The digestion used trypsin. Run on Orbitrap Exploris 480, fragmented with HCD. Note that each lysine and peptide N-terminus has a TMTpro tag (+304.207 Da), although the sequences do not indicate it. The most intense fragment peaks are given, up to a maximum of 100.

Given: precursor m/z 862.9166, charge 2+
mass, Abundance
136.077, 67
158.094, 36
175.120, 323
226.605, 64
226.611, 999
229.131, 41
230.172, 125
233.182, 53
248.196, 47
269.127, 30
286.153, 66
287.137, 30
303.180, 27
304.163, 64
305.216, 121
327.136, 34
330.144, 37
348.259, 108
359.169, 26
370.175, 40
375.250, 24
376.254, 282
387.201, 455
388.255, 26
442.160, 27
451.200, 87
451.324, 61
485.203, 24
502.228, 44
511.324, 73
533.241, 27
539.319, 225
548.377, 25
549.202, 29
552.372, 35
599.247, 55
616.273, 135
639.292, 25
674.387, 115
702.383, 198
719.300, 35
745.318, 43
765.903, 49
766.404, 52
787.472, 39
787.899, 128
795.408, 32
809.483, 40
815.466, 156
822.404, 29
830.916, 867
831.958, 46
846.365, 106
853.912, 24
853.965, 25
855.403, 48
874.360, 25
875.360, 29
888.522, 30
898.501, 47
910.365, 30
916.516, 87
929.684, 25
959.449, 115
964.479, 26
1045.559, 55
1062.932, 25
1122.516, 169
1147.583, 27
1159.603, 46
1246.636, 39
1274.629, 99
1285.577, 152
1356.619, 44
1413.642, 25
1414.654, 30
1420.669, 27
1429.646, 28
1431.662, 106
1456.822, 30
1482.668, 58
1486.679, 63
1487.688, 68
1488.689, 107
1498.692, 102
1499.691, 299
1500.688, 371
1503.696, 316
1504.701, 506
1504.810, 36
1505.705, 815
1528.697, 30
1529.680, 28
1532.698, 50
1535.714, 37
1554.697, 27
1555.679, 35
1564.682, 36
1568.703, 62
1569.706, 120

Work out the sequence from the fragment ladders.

A neutral mass of 1723.819 Da follows from the precursor at m/z 862.9166 with charge 2+.

We read the y series from the C-terminus, starting from water plus a proton (19.018):
y1 175.120: +156.102 = R
y2 304.163: +129.043 = E
y3 451.200: +147.037 = M(+15.99)
y? 910.365: +459.165 = an unassigned stretch
Interval from the last y ion to the full peptide (MH+): 814.46 = an unassigned stretch

b ions: N-terminus first, starting mass one proton (1.007):
b1 376.254: +375.247 = A with the terminal +304.21
b2 539.319: +163.065 = Y
b3 702.383: +163.064 = Y
b4 815.466: +113.083 = L/I
b5 916.516: +101.050 = T
b6 1045.559: +129.043 = E
b7 1159.603: +114.044 = N
b8 1274.629: +115.026 = D
Delta (MH+ - H2O - last b): 432.19 = an unassigned stretch

The peptide assignment is AYYLTENDM[Oxidation]ER, for which the calculated mass is 1723.805 Da. The steps do not tell L from I, so the letters chosen there are not shown by the ladders.

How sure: 0.99
Fragment assignments: 175.12 y(1)+ +R | 304.16 y(2)+ +E | 451.20 y(3)+ +M[Oxidation] | 910.37 y(7)+ | 376.25 b(1)+ +A | 539.32 b(2)+ +Y | 702.38 b(3)+ +Y | 815.47 b(4)+ +L | 916.52 b(5)+ +T | 1045.56 b(6)+ +E | 1159.60 b(7)+ +N | 1274.63 b(8)+ +D | 158.09 y(1)-NH3+ | 286.15 y(2)-H2O+ | 287.14 y(2)-NH3+ | 387.20 y(3)-CH4SO+ | 502.23 y(4)-CH4SO+ | 549.20 y(4)-NH3+ | 616.27 y(5)-CH4SO+ | 745.32 y(6)-CH4SO+ | 846.37 y(7)-CH4SO+ | 959.45 y(8)-CH4SO+ | 1122.52 y(9)-CH4SO+ | 1285.58 y(10)-CH4SO+ | 898.50 b(5)-H2O+ | 1532.70 b(10)-H2O+ | 348.26 a(1)+ | 511.32 a(2)+ | 674.39 a(3)+ | 787.47 a(4)+ | 888.52 a(5)+ | 1246.64 a(8)+ | 830.92 parent-CH4SO++ | 853.91 parent-H2O++ | 136.08 imm Y | 305.22 cleaved tag